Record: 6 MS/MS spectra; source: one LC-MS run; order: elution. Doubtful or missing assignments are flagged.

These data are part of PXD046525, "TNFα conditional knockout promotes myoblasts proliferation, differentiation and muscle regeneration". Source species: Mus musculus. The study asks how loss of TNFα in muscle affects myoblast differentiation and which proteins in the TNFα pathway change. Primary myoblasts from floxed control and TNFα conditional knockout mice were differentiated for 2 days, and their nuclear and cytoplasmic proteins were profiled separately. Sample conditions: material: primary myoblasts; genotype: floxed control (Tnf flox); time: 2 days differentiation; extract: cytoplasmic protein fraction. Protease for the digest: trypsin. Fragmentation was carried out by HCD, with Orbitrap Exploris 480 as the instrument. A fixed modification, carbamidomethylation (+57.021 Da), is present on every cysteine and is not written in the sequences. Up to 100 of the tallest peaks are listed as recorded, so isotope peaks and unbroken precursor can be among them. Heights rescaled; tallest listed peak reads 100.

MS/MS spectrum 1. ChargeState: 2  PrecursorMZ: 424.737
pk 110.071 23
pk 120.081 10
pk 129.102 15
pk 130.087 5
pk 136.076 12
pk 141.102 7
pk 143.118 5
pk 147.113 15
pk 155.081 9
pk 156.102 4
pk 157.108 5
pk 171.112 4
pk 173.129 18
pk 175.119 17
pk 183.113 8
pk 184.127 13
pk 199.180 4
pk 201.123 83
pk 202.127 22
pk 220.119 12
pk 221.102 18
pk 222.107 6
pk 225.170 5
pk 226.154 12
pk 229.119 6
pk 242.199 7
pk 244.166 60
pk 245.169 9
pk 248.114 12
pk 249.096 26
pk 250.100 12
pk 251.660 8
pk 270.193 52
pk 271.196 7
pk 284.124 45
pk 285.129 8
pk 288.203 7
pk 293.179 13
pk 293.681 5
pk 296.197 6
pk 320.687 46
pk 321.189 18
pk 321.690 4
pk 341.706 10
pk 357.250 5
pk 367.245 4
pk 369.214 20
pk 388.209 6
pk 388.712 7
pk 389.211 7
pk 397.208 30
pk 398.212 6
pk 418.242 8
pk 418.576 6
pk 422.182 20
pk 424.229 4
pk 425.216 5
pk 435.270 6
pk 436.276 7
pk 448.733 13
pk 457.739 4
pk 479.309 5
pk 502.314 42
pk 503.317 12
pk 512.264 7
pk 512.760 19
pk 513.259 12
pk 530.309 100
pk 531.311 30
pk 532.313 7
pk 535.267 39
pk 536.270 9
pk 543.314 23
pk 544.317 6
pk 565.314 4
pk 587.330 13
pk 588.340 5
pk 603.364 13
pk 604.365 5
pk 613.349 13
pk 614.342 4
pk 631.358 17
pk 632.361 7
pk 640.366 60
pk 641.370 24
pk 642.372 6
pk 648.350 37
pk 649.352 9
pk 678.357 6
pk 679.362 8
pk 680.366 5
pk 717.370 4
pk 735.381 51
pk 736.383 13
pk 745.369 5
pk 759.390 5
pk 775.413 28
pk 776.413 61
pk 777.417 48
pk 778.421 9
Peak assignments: 201.123 b2, 735.381 y6, 535.267 y4, 648.350 y5, 202.127 b2 13C, 422.182 y3, 173.129 a2, 175.119 y1, 736.383 y6 13C, 536.270 y4 13C, 649.352 y5 13C, 183.113 b2-H2O, 296.197 b3-H2O, 157.108 y1-H2O, 717.370 y6-H2O
Hits:
1. LSILCSR [70%]
2. LSLLSCR [30%]
The evidence is split between these peptides.

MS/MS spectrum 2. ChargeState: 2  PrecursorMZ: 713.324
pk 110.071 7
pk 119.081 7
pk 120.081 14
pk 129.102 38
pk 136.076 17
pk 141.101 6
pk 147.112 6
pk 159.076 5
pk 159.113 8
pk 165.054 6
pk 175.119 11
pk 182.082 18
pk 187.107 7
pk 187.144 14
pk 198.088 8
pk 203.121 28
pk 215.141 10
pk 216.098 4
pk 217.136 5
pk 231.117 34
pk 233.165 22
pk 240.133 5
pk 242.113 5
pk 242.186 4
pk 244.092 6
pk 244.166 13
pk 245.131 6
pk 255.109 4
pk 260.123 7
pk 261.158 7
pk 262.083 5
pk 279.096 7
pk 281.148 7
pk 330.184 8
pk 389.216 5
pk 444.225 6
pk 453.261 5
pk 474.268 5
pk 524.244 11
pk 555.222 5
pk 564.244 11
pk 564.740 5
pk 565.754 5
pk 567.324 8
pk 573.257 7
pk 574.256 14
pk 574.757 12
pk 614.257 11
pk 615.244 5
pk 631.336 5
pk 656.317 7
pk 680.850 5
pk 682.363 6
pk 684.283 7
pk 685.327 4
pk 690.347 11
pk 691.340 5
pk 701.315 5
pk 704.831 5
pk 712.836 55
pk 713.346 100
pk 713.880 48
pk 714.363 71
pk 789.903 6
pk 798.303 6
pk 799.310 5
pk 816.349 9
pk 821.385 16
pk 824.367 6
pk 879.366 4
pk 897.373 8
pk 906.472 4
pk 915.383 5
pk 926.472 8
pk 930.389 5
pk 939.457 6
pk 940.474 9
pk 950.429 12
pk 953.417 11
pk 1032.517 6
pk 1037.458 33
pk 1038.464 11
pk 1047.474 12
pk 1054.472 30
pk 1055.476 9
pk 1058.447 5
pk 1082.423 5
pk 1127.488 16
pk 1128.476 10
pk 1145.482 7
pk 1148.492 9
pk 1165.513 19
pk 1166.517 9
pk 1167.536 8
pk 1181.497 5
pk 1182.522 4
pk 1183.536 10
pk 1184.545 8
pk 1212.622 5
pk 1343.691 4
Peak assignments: 231.117 b2, 203.121 a2, 182.082 y1, 136.076 Imm-Y, 1127.488 b12-H2O, 1128.476 b12-NH3, 816.349 b8, 330.184 b3, 1145.482 b12, 281.148 y2, 573.257 b5, 444.225 b4, 244.092 internal GAD, 701.315 b7, 930.389 b10, 1058.447 b11
Hits:
1. MVVNEGADGGQSVY [90%]

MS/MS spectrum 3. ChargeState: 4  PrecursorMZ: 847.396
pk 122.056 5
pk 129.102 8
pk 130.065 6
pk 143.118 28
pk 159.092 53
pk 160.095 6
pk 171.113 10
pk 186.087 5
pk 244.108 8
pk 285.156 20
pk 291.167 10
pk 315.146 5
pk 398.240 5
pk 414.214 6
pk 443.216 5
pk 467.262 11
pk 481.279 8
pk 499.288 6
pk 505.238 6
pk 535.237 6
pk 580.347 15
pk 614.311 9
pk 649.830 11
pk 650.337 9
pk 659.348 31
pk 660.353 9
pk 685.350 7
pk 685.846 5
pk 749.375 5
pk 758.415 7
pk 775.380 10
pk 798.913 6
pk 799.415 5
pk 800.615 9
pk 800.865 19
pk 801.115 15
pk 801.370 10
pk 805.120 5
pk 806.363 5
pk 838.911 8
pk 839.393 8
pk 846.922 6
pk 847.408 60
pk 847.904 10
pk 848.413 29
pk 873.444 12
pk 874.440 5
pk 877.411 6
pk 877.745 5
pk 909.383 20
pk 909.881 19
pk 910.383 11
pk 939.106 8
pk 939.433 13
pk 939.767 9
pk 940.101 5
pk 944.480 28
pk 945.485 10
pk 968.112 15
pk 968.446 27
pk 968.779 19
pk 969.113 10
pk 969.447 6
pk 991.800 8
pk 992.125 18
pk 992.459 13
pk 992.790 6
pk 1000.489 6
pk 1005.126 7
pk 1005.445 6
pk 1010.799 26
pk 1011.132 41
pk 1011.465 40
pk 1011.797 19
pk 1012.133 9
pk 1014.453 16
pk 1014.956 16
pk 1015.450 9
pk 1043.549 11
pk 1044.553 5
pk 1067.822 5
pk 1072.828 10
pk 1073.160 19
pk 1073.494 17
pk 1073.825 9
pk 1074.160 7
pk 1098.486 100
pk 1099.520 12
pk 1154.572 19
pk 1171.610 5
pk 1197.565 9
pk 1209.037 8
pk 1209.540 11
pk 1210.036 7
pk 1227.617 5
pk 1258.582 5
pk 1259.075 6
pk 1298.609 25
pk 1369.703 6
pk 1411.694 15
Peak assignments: 159.092 Imm-W, 1011.132 y27+++ 13C, 1011.465 y27+++ 13C2, 143.118 a2, 968.446 y25+++ 13C, 1010.799 y27+++, 909.383 y15++, 968.779 y25+++ 13C2, 909.881 y15++ 13C, 1011.797 y27+++ 13C3, 1073.160 y28+++ 13C, 1073.494 y28+++ 13C2, 1014.453 y17++, 1014.956 y17++ 13C, 968.112 y25+++, 939.433 y24+++ 13C, 1209.540 y20++ 13C, 910.383 y15++ 13C2, 969.113 y25+++ 13C3, 171.113 b2, 291.167 y3, 1072.828 y28+++, 1015.450 y17++ 13C2, 939.767 y24+++ 13C2, 1073.825 y28+++ 13C3, 991.800 y26+++, 839.393 y21+++, 129.102 y1-H2O, 1209.037 y20++, 939.106 y24+++, 1210.036 y20++ 13C2, 414.214 b4, 160.095 Imm-W 13C, 1259.075 y21++ 13C, 535.237 y5, 1005.445 y17-H2O++, 315.146 internal WGA, 806.363 y20+++, 1258.582 y21++, 940.101 y24+++ 13C3
Hits:
1. AVWGASGELVCTKPIPCQPTHFWNDEN[Deamidated]GSK [98%]

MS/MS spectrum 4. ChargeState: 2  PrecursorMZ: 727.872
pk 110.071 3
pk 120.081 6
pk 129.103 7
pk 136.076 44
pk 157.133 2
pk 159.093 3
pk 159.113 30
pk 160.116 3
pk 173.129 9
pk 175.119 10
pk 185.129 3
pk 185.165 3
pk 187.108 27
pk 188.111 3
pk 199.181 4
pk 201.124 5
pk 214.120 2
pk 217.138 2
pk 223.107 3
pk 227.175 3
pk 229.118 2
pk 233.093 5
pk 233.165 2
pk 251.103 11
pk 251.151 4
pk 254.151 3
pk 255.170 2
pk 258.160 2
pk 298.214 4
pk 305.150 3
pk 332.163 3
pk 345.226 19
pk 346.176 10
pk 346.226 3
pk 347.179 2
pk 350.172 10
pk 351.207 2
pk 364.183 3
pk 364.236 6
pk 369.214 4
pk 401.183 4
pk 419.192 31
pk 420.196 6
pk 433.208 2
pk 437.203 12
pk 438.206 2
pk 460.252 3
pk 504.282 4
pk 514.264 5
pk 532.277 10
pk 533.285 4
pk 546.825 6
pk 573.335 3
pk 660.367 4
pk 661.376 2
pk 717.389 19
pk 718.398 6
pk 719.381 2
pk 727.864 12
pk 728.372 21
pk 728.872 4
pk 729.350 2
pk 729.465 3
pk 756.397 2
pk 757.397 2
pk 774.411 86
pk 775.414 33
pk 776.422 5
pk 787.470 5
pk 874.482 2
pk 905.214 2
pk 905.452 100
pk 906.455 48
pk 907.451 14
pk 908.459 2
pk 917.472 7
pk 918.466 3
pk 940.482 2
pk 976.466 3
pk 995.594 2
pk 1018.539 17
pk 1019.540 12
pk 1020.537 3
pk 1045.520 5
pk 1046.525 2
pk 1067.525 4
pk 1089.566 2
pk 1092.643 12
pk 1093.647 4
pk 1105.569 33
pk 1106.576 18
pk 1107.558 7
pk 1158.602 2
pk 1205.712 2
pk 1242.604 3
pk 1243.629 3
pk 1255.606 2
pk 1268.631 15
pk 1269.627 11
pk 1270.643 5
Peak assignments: 905.452 y9, 774.411 y8, 906.455 y9 13C, 136.076 Imm-Y, 1105.569 y11, 775.414 y8 13C, 419.192 b4-H2O, 159.113 a2, 187.108 b2, 345.226 y3, 717.389 y7, 1106.576 y11 13C, 1018.539 y10, 1268.631 y12, 907.451 y9 13C2, 1019.540 y10 13C, 437.203 b4, 251.103 internal YS, 1269.627 y12 13C, 532.277 b5-H2O, 350.172 b3, 175.119 y1, 173.129 internal SI-CO, 718.398 y7 13C, 420.196 b4-H2O 13C, 776.422 y8 13C2, 201.124 internal SI, 233.093 internal YS-H2O, 660.367 y6, 460.252 y4, 223.107 internal YS-CO, 332.163 b3-H2O, 573.335 y5, 1020.537 y10 13C2, 188.111 b2 13C, 346.226 y3 13C, 160.116 a2 13C, 908.459 y9 13C3, 438.206 b4 13C, 756.397 y8-H2O, 661.376 y6 13C, 229.118 internal ID
Hits:
1. SVYSIMGGSIDGLR [99%]

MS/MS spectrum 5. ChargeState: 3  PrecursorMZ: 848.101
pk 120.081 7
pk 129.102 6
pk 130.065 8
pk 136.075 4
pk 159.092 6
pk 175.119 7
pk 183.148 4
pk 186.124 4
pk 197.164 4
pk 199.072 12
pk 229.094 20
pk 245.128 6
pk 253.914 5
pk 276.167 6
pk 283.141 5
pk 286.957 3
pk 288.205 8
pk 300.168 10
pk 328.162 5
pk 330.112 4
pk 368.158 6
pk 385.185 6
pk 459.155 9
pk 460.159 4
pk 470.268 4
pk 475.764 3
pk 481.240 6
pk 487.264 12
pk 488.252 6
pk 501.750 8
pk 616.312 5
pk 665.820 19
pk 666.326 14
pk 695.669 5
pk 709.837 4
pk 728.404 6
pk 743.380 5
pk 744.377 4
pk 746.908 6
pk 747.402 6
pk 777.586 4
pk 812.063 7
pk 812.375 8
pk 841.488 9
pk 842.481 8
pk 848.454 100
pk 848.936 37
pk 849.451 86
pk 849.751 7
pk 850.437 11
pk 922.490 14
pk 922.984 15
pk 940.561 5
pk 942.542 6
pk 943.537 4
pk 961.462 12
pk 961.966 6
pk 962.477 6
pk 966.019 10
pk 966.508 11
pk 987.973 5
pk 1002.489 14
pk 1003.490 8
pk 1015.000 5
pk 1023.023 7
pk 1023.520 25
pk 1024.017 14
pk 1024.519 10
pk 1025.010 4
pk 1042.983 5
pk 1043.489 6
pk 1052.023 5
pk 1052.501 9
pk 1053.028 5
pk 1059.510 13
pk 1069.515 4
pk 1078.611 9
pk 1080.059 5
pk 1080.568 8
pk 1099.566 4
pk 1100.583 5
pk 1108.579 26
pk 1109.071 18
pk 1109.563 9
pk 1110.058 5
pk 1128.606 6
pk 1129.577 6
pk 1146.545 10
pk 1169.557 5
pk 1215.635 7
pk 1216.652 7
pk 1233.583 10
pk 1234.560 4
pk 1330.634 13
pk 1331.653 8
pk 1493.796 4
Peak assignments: 229.094 b3, 922.984 y17++ 13C, 922.490 y17++, 487.264 y4, 1233.583 b14-H2O, 300.168 a4, 1146.545 b13-H2O, 841.488 y7, 175.119 y1, 120.081 Imm-F, 1023.023 y19++, 276.167 y2, 368.158 b5-NH3, 385.185 b5, 728.404 y6, 746.908 y14++, 481.240 b6-NH3, 328.162 b4, 940.561 y8, 1234.560 b14-NH3, 1099.566 y21-NH3++
Hits:
1. GGNVGINSFGFGGSN[Deamidated]VHVILQPNTR [45%]
2. GGNVGINSFGFGGSNVHVILQPN[Deamidated]TR [40%]
3. GGNVGINSFGFGGSNVHVILQ[Deamidated]PNTR [10%]
Same sequence; the site is what is uncertain.

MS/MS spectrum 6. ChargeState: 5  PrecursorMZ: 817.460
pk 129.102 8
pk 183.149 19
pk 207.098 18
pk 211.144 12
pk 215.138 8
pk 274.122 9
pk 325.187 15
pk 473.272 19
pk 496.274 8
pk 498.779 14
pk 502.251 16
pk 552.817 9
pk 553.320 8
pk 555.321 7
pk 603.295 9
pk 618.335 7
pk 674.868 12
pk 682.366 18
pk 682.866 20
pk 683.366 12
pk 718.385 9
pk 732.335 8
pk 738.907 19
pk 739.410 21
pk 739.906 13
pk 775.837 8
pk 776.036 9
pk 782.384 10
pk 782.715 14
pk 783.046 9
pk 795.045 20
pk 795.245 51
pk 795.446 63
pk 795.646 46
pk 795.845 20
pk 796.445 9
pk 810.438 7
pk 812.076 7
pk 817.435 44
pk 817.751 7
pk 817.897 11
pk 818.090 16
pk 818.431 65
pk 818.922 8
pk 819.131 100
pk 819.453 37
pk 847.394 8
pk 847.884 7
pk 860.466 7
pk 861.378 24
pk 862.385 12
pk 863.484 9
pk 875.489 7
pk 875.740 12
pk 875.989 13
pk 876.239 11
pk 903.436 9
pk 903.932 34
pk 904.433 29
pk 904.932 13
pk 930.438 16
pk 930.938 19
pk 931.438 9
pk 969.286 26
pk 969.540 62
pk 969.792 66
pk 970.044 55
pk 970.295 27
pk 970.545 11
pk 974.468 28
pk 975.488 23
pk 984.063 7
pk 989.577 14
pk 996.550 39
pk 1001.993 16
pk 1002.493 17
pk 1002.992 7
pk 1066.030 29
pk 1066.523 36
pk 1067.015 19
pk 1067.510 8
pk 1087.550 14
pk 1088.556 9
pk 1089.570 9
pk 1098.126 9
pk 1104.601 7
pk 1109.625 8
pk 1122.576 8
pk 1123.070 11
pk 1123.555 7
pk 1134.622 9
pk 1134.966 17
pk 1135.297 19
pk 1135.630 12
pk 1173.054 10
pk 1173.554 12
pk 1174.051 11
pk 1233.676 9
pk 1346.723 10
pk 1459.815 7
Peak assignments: no ion series assigned
Hits: not identified